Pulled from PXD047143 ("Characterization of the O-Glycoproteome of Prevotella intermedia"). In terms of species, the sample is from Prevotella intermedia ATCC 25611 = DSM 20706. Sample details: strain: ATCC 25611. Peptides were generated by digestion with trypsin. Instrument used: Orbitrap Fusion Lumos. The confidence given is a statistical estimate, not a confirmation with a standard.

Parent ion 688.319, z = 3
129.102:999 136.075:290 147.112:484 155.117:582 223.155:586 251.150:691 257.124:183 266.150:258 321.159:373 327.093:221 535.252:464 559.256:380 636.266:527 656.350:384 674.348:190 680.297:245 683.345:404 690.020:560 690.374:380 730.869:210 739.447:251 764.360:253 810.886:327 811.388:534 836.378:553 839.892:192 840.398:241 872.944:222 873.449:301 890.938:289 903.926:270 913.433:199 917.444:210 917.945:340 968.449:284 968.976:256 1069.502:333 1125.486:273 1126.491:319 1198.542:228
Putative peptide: DNGGVC[Carbamidomethyl]NLGDKSDAEDIKR
Conf.: 0.60
Fragment matches: 811.388 y14^2+ iso1, 917.945 y17^2+ iso1, 810.886 y14^2+, 327.093 b4-NH3, 730.869 y13^2+, 917.444 y17^2+